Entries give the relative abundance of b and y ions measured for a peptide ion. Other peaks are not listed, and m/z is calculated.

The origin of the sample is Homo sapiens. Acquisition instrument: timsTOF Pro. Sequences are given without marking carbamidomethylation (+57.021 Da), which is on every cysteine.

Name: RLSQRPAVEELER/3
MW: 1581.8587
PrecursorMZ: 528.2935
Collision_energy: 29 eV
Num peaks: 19
270.1924 49 b2
321.1957 65 b5^2+
357.2245 61 b3
417.2456 35 y3
471.7482 35 y8^2+
485.2831 33 b4
519.2961 49 b9^2+
546.2882 100 y4
583.8174 71 b10^2+
613.8280 42 y10^2+
640.3595 21 b11^2+
641.3842 44 b5
657.3441 51 y11^2+
675.3308 48 y5
704.8808 35 b12^2+
713.8860 45 y12^2+
774.3992 32 y6
845.4363 7 y7
942.4891 35 y8

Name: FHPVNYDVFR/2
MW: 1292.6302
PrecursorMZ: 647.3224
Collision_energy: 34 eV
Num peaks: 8
285.1346 67 b2
382.1874 26 b3
421.2558 34 y3
536.2827 25 y4
699.3461 31 y5
813.3890 39 y6
912.4574 22 y7
1009.5101 100 y8

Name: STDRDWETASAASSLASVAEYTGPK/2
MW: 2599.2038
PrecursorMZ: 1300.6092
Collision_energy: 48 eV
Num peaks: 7
402.2347 83 y4
460.2150 100 b4
565.2980 63 y5
575.2420 44 b5
890.3639 100 b7
1062.4487 39 b9
1291.5549 91 b12